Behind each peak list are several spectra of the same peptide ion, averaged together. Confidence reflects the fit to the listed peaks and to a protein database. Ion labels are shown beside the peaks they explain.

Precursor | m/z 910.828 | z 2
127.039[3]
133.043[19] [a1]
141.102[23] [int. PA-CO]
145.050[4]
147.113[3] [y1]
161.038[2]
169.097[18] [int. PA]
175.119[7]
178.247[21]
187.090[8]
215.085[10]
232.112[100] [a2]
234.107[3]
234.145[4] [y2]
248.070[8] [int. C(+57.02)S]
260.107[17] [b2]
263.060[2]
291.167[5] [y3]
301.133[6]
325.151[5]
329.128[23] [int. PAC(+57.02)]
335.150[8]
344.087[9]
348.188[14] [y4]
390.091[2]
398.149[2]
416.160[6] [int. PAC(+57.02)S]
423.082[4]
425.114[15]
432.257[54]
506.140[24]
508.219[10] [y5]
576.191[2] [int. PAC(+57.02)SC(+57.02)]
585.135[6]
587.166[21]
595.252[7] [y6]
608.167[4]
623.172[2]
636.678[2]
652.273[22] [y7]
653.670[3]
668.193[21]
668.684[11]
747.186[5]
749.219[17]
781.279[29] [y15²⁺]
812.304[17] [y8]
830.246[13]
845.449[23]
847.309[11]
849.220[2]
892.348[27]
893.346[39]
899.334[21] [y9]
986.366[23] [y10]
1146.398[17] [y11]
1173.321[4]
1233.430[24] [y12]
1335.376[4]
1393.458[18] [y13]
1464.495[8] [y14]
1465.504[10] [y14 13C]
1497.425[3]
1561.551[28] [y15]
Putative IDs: {"C(+57.02)VPAC(+57.02)SC(+57.02)SSC(+57.02)GSC(+57.02)GGSK": 0.99}
Mods: carbamidomethylation on C1, carbamidomethylation on C5, carbamidomethylation on C7, carbamidomethylation on C10 and carbamidomethylation on C13 | Elemental formula: C65H109N23O28S5 | Calculated monoisotopic mass: 1819.6416 Da | Bond coverage: 15 of 16 | Order not shown by the fragments: C1-V2

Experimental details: Sample organism: Homo sapiens. Fragmentation technique: HCD.